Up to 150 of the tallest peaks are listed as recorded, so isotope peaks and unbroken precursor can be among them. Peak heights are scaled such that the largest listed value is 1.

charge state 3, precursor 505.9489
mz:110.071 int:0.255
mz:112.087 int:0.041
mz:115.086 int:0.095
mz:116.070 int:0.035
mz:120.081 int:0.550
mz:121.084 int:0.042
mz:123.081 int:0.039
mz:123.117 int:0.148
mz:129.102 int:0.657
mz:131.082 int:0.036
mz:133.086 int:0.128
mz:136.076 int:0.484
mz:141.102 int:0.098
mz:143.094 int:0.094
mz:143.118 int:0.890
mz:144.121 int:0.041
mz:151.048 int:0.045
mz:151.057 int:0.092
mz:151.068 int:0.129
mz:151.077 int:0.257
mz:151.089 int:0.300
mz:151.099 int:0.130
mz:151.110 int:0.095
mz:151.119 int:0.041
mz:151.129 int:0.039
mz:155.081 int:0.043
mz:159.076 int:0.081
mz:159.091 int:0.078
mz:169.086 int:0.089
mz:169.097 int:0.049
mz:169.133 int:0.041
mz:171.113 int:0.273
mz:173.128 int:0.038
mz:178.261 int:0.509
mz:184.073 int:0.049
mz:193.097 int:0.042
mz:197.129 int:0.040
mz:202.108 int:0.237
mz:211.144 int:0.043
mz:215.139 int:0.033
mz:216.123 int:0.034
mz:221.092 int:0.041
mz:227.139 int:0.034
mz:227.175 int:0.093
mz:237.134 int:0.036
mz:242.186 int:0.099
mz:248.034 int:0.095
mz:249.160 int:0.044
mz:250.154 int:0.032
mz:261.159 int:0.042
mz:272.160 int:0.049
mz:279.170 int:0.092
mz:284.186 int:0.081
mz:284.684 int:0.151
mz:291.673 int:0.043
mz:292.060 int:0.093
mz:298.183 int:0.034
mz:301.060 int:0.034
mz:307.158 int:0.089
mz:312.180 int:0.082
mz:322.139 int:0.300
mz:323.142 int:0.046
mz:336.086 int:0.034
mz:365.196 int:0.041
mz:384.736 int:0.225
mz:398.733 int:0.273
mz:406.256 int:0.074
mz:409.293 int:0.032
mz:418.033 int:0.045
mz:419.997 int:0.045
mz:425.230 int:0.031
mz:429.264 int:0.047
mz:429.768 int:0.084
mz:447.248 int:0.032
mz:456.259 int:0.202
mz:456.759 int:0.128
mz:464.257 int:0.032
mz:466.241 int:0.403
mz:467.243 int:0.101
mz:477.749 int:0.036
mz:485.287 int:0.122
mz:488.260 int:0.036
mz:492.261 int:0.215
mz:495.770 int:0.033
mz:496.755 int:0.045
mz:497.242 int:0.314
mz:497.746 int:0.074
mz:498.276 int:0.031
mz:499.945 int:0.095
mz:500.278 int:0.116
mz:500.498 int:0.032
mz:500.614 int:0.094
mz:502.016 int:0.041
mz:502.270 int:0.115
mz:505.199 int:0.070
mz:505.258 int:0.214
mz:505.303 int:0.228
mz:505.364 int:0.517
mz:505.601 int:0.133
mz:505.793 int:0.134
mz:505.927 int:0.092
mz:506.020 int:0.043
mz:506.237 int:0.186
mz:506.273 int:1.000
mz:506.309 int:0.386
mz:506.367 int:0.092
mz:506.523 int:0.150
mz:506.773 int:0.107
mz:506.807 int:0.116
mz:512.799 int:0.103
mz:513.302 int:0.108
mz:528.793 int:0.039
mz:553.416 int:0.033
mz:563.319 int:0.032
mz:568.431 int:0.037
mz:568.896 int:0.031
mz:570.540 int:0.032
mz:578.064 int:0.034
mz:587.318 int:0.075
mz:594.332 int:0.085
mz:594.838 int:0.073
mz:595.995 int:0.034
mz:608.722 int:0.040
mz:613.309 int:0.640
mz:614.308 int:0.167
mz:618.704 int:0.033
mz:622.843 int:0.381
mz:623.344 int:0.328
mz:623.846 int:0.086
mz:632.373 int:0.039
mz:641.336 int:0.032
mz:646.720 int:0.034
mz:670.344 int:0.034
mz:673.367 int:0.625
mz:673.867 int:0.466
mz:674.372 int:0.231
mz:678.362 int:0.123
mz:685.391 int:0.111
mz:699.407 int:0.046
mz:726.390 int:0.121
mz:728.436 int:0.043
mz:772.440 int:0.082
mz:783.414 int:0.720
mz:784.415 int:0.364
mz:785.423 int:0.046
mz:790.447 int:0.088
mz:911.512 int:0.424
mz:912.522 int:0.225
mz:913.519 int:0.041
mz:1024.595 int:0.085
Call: GLTGYIKGIFGFRS
Reliability: firm, 99%
Could also be: none
PTMs: none
Chemical formula: C72H110N18O18
Theoretical neutral mass: 1514.8245 Da
Error: +0.2 ppm
Intensity explained: 47%
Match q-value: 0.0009
Taxon: Homo sapiens
Measured neutral mass: 1514.825 Da
Order not fixed by the main ion series: G1-L2, G11-S14
Fragment assignments: 143.118: a2, 783.414: y7, 613.309: y5, 673.367: y12(2+), 120.081: immonium F, 136.076: immonium Y, 673.867: y12(2+) M+1, 911.512: y8, 466.241: y4, 622.843: y11(2+), 784.415: y7 M+1, 623.344: y11(2+) M+1, 322.139: TGY internal, 171.113: b2, 674.372: y12(2+) M+2, 912.522: y8 M+1, 456.259: y8(2+), 614.308: y5 M+1, 456.759: y8(2+) M+1, 726.390: y6, 500.278: prec-NH3(3+), 513.302: y9(2+) M+1, 512.799: y9(2+), 467.243: y4 M+1, 242.186: IK internal, 499.945: prec-H2O(3+), 500.614: prec-NH3(3+) M+1, 307.158: y5(2+), 790.447: b8, 623.846: y11(2+) M+2, 594.332: y10(2+), 1024.595: y9, 772.440: b8-H2O, 159.076: TG internal, 587.318: b6-H2O, 594.838: y10(2+) M+1, 272.160: b3, 323.142: TGY internal M+1, 785.423: y7 M+2, 121.084: immonium F M+1, 261.159: IF internal, 193.097: GY-CO internal, 112.087: immonium R-NH3, 913.519: y8 M+2, 144.121: a2 M+1, 221.092: GY internal, 197.129: LT-H2O internal, 131.082: TG-CO internal, 215.139: LT internal, 447.248: y8-H2O(2+)

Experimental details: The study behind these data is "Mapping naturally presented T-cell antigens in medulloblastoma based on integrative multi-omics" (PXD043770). The biological source of the sample is Homo sapiens. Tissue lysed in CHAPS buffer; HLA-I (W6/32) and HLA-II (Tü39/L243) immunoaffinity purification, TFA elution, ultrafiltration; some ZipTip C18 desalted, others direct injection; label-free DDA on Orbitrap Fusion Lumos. Conditions of this sample: material: brain tumor tissue; clinical group: medulloblastoma; extract: HLA class II immunoprecipitation (Tü39 and L243). The spectra come from peptides that were not subjected to protease digestion. Run on Orbitrap Fusion Lumos, fragmented with HCD.